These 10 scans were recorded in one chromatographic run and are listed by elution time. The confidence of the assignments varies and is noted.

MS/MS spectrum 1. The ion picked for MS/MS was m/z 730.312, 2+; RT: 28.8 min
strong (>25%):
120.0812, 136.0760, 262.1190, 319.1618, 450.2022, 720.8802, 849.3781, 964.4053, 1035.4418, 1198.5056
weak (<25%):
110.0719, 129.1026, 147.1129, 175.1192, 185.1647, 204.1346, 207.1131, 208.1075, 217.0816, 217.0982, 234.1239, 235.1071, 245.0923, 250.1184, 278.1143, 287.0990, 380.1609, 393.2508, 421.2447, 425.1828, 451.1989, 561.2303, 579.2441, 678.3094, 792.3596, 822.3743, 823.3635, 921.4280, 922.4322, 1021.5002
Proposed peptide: FNYADGNVEMN[+0.9840]GK
Conf.: 0.99
Mods: deamidation on N11 | Bond coverage: 11 of 12
What each peak is:
262.1190,b2
120.0812,immonium F
964.4053,y9
1035.4418,y10
319.1618,y3
450.2022,y4
849.3781,y8
1198.5056,y11
136.0760,immonium Y
245.0923,b2-NH3
204.1346,y2
579.2441,y5
425.1828,b3
129.1026,y1-H2O
451.1989,y4 isotope
234.1239,a2
250.1184,int. NY-CO
207.1131,int. YA-CO
678.3094,y6
147.1129,y1
561.2303,y5-H2O
278.1143,int. NY
235.1071,int. YA
792.3596,y7
287.0990,int. DGN

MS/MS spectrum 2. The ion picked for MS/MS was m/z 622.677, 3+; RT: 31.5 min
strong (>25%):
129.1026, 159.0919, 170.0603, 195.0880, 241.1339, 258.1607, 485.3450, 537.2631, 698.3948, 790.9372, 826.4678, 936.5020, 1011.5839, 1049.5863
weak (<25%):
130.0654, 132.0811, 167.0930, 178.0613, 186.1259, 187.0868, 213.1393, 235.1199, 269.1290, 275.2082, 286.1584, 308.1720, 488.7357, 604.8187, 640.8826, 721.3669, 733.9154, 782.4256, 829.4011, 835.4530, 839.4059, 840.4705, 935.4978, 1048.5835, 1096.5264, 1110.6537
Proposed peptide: WVNAN[+0.9840]GIVGKPEDPLKK
Conf.: 0.98
Mods: deamidation on N5 | Bond coverage: 10 of 16
What each peak is:
258.1607,a2
485.3450,y4
159.0919,immonium W
790.9372,y15++
826.4678,y7
129.1026,y1-H2O
698.3948,y13++
1011.5839,y9
186.1259,int. GK
286.1584,b2
640.8826,y12++
840.4705,y16++
733.9154,y14++
275.2082,y2
1110.6537,y10
782.4256,y15-NH3++

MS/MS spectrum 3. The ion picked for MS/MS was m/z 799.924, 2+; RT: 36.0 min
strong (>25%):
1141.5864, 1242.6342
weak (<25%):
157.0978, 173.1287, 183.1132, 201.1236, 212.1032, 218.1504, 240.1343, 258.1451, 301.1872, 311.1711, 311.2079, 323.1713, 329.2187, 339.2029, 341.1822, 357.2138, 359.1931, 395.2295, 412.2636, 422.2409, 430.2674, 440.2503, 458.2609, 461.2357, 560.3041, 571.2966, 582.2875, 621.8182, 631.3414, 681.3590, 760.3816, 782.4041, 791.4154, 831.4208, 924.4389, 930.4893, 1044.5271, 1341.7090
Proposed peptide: VGTVTPNVAEAVQN[+0.9840]AK
Conf.: 0.85
Competing matches: VGTVTPNVAEAVQ[+0.9840]NAK (confidence 0.10)
Localization is not certain.
Mods: deamidation on N14 | Bond coverage: 12 of 15
What each peak is under the best match:
1141.5864,y11
1242.6342,y12
240.1343,b3-H2O
258.1451,b3
831.4208,y8
440.2503,b5-H2O
571.2966,y11++
201.1236,y2-NH3
621.8182,y12++
339.2029,b4-H2O
359.1931,int. GTVT
631.3414,y6
760.3816,y7
458.2609,b5
461.2357,y4
329.2187,a4
1044.5271,y10
218.1504,y2
560.3041,y5
582.2875,int. PNVAEA
930.4893,y9
311.1711,int. PNV
212.1032,int. PN
357.2138,b4
791.4154,precursor-NH3++
1341.7090,y13
430.2674,a5
157.0978,b2

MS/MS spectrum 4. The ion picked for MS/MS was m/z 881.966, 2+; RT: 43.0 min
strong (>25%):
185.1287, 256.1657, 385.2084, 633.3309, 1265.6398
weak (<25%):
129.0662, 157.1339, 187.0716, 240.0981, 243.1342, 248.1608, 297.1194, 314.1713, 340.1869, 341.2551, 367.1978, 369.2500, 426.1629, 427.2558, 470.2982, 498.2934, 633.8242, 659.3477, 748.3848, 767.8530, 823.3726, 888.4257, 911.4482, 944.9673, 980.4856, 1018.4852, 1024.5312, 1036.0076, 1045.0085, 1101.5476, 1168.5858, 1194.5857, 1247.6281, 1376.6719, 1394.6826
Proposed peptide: LAAIEPGSLYN[+0.9840]GTQVTK
Conf.: 0.90
Mods: deamidation on N11 | Bond coverage: 9 of 16
What each peak is:
1265.6398,y12
256.1657,b3
185.1287,b2
385.2084,int. AAIE
1394.6826,y13
341.2551,a4
157.1339,a2
314.1713,int. AIE
911.4482,y8
369.2500,b4
243.1342,int. IE
748.3848,y7
1376.6719,y13-H2O
1168.5858,y11
498.2934,b5
470.2982,a5
1024.5312,y9
1247.6281,y12-H2O
248.1608,y2
340.1869,int. IEP

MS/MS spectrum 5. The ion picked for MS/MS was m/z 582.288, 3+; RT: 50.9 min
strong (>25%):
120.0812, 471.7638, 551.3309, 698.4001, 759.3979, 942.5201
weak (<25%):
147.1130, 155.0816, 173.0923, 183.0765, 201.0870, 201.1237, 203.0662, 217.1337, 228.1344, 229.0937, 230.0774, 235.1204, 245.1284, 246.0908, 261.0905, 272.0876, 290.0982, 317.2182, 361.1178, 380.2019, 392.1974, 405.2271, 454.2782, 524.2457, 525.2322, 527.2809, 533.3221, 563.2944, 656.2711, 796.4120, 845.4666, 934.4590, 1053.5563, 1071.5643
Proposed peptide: EALNNMEPFFPHGLK via the M+1 peak
Conf.: 0.70
Competing matches: EALN[+0.9840]NMEPFFPHGLK (confidence 0.10); EALNN[+0.9840]MEPFFPHGLK (confidence 0.10)
Either deamidation, or the instrument picked a heavier isotope.
What each peak is under the best match:
942.5201,y8
551.3309,y5
471.7638,y8++
120.0812,immonium F
698.4001,y6
173.0923,a2
217.1337,int. PF-CO
845.4666,y7
201.0870,b2
245.1284,int. PF
317.2182,y3
454.2782,y4
183.0765,b2-H2O
229.0937,int. NN
261.0905,int. ME
1071.5643,y9
147.1130,y1
527.2809,y9-H2O++
1053.5563,y9-H2O
228.1344,int. LN
524.2457,b5-H2O
392.1974,int. PFF
235.1204,int. PH
405.2271,int. PHGL
525.2322,b5-NH3
656.2711,b6-NH3
246.0908,int. NM

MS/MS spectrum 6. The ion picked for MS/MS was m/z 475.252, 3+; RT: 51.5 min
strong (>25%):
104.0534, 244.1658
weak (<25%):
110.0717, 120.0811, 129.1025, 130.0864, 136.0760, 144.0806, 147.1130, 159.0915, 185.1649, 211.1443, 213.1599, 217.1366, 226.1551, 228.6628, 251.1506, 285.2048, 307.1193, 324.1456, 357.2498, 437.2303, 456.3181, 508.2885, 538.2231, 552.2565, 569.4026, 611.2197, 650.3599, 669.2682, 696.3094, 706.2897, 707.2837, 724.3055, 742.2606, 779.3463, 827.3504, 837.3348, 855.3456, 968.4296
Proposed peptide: WHIDN[+0.9840]GMIVIPK
Conf.: 0.95
Mods: deamidation on N5 | Bond coverage: 9 of 11
What each peak is:
244.1658,y2
104.0534,immonium M
724.3055,b6
456.3181,y4
855.3456,b7
357.2498,y3
569.4026,y5
324.1456,b2
185.1649,int. IV-CO
226.1551,y2-H2O
213.1599,int. IV
147.1130,y1
129.1025,y1-H2O
827.3504,a7
696.3094,a6
110.0717,immonium H
437.2303,b3
285.2048,y5++
130.0864,y1-NH3
968.4296,b8
706.2897,b6-H2O
837.3348,b7-H2O
159.0915,immonium W
211.1443,int. IP
251.1506,int. HI
552.2565,b4
228.6628,y4++
707.2837,b6-NH3

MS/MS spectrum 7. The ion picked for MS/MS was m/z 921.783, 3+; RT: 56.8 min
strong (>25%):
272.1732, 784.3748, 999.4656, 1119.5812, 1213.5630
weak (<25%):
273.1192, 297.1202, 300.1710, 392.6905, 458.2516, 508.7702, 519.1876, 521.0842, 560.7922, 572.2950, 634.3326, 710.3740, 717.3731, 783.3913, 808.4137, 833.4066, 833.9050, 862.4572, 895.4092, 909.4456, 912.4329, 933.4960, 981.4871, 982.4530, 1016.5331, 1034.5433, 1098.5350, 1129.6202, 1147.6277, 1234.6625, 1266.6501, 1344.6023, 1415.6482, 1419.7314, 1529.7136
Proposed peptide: WLPHQTVATLSNAMDVSQPN[+0.9840]NWPR
Conf.: 0.95
Mods: deamidation on N20 | Bond coverage: 16 of 23
What each peak is:
784.3748,y6
999.4656,y8
272.1732,y2
1213.5630,y10
1344.6023,y11
572.2950,y4
912.4329,y7
710.3740,b13++
1098.5350,y9
1034.5433,b9
933.4960,b8
862.4572,b7
1147.6277,b10
458.2516,y3
833.9050,b15++ isotope
1016.5331,b9-H2O
634.3326,int. PHQTVA
300.1710,b2
1419.7314,b13
1234.6625,b11
833.4066,b15++
1129.6202,b10-H2O
508.7702,b9-H2O++
273.1192,int. SNA
392.6905,y6++
1415.6482,y12
895.4092,y7-NH3

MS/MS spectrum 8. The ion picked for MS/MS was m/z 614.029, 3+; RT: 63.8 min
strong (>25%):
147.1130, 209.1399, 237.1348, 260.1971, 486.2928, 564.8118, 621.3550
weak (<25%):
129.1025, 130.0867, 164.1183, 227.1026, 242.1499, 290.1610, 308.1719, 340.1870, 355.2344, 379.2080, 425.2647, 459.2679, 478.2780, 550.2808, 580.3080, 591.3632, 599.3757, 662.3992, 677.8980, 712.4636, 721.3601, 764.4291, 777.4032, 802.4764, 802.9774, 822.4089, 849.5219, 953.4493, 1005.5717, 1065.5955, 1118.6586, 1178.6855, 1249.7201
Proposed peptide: HVAAVIALSEHLIPELK
Conf.: 0.99
Mods: none | Bond coverage: 13 of 16 | Cleavage: one end was not made by the enzyme
What each peak is:
209.1399,a2
486.2928,y4
237.1348,b2
260.1971,y2
621.3550,b12++
564.8118,b11++
147.1130,y1
242.1499,int. VAA
662.3992,b7
677.8980,b13++
129.1025,y1-H2O
478.2780,b5
130.0867,y1-NH3
591.3632,b6
227.1026,int. PE
599.3757,y5
425.2647,y7++
1065.5955,y9
1249.7201,y11
340.1870,int. IPE
849.5219,y7
802.9774,y15++ isotope
379.2080,b4
1178.6855,y10
290.1610,b3-H2O
308.1719,b3
712.4636,y6
802.4764,y15++
355.2344,int. AAVI

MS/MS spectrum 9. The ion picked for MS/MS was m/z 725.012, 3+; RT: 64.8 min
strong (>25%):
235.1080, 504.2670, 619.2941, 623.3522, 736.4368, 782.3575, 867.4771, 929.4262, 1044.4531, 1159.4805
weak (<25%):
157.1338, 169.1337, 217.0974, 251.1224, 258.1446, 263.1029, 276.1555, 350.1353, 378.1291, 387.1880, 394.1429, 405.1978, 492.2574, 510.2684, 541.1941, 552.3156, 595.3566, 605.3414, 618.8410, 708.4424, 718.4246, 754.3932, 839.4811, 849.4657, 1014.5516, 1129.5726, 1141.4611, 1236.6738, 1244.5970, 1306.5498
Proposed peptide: ALSHTLLMFDN[+0.9840]FYDVEEK
Conf.: 0.99
Mods: deamidation on N11 | Bond coverage: 12 of 17
What each peak is:
782.3575,y6
736.4368,b7
867.4771,b8
1044.4531,y8
623.3522,b6
1159.4805,y9
619.2941,y5
235.1080,int. FD-CO
929.4262,y7
504.2670,y4
263.1029,int. FD
605.3414,b6-H2O
510.2684,b5
387.1880,y3-H2O
276.1555,y2
718.4246,b7-H2O
405.1978,y3
1306.5498,y10
849.4657,b8-H2O
258.1446,y2-H2O
708.4424,a7
1129.5726,b10
378.1291,int. FDN[+0.9840]
1244.5970,b11
157.1338,a2
394.1429,int. MFD
1141.4611,y9-H2O
839.4811,a8
1014.5516,b9
492.2574,b5-H2O
595.3566,a6
541.1941,int. DN[+0.9840]FY

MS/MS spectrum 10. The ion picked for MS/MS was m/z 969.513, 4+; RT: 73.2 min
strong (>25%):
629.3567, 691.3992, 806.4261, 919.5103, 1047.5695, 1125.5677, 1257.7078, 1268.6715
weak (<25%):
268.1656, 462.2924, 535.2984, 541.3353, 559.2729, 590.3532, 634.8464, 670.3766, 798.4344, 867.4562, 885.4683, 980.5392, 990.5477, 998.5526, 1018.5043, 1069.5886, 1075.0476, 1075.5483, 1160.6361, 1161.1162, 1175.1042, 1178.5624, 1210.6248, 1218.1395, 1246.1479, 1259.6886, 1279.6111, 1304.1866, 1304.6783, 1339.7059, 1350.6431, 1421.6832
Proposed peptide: LITNVEQSLAQAATN[+0.9840]GLIAHGVWGGDPIGALDTGATLTK
Conf.: 0.90
Mods: deamidation on N15 | Bond coverage: 16 of 38
What each peak is:
1047.5695,y11
806.4261,y8
919.5103,y9
629.3567,y13++
1257.7078,y13
691.3992,y7
1304.6783,y27++ isotope
541.3353,b5
990.5477,y10
590.3532,y6
1218.1395,y25++
885.4683,b8
998.5526,b9
1069.5886,b10
867.4562,b8-H2O
1304.1866,y27++
670.3766,b6
980.5392,b9-H2O
798.4344,b7
462.2924,y4
268.1656,int. PIG

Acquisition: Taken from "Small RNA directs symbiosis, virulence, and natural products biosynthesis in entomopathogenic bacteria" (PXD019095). The specimen is from Photorhabdus laumondii. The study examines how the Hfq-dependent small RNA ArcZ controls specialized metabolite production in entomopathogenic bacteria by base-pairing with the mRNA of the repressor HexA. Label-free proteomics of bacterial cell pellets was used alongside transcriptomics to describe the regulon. Protease for the digest: trypsin. Tandem mass spectra were obtained on Q Exactive.